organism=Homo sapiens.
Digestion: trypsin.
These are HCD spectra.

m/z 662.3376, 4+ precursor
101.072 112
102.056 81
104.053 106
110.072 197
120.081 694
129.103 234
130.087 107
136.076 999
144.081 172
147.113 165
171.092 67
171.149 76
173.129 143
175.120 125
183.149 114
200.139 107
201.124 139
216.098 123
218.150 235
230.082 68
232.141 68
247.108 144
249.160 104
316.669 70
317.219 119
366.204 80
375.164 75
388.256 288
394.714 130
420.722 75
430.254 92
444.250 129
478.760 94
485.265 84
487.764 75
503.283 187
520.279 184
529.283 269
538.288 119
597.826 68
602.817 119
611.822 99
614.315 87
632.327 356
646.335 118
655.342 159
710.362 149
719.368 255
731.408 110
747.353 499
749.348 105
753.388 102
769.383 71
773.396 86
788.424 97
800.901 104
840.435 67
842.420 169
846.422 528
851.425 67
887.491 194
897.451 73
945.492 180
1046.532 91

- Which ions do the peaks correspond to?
  - 147.113: y(1)
- 218.150: y(2)
- 317.219: y(3)
- 388.256: y(4)
- 503.283: y(5)
- 747.353: y(7)
- 846.422: y(8)
- 945.492: y(9)
- 1046.532: y(10)
- 485.265: b(4)
- 632.327: b(5)
- 316.669: b(5)²⁺
- 366.204: b(6)²⁺
- 788.424: b(7)
- 394.714: b(7)²⁺
- 887.491: b(8)
- 444.250: b(8)²⁺
- 487.764: b(9)²⁺
- 538.288: b(10)²⁺
- 611.822: b(11)²⁺
- 655.342: b(12)²⁺
- 719.368: b(13)²⁺
- 800.901: b(14)²⁺
- 851.425: b(15)²⁺
- 129.103: y(1)-H2O
- 130.087: y(1)-NH3
- 200.139: y(2)-H2O
- 201.124: y(2)-NH3
- 614.315: b(5)-H2O
- 478.760: b(9)-H2O²⁺
- 529.283: b(10)-H2O²⁺
- 602.817: b(11)-H2O²⁺
- 646.335: b(12)-H2O²⁺
- 710.362: b(13)-H2O²⁺
- 842.420: b(15)-H2O²⁺
- 183.149: a(2)
- 216.098: int. SQ
- 101.072: immonium Q
- 102.056: immonium E
- 110.072: immonium H
- 120.081: immonium F
- 136.076: immonium Y

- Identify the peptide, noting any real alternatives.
  PIHHFVGVSTFSQYTVVDEN(+0.98)AVAK (almost certain, 99%)

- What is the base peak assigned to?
  m/z 136.076 is assigned as immonium Y, that is, the immonium ion of tyrosine.

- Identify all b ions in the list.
  b4, b5, b6, b7, b8, b9, b10, b11, b12, b13, b14 and b15.

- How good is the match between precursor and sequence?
  With a calculated m/z of 662.3354, the error comes to +3.3 ppm.